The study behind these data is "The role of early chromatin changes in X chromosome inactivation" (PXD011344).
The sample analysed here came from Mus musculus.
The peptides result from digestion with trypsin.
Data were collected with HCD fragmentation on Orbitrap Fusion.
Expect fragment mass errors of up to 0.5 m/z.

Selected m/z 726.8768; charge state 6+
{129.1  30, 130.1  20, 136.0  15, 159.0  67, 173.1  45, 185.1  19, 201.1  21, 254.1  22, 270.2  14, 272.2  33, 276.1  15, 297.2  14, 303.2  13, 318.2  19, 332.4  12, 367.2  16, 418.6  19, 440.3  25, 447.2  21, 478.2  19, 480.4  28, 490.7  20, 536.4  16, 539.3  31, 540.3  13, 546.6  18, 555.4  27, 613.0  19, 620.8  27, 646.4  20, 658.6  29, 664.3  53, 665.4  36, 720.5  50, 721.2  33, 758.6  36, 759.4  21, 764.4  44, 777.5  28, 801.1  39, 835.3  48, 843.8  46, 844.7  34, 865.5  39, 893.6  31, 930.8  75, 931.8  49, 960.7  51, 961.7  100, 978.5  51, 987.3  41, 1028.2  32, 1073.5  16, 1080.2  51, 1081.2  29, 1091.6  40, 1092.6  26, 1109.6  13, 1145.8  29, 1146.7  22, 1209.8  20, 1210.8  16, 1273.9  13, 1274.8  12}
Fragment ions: y16^2 = 930.8, W immonium = 159.0, b5 = 664.3, b9 = 978.5, y18^2 = 1080.2, y19^3 = 764.4, y17^2 = 987.3, b10 = 1091.6, y26^3 = 1028.2, y8 = 893.6, y4 = 539.3, y1-H2O = 129.1, y19^2 = 1145.8, b6 = 777.5, y10^2 = 555.4, y3 = 440.3, b5-H2O = 646.4, y20^2 = 1209.8, y11^2 = 613.0, b4 = 478.2, b10-H2O = 1073.5, Y immonium = 136.0, y4^2 = 270.2, y2 = 303.2, y10 = 1109.6, y4 isotope = 540.3, y21^2 = 1273.9
Ranking: {"KYSVWIGGSILASLSTFQQMWISKQEYDESGPSIVHRK": "confident, 99%"}
Explained intensity: 43% | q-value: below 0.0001 | Stretches of unproven order: K1-V4, G7-S9, L11-A12, S13-F17, S23-Y27, E29-S30, G31-I34, R37-K38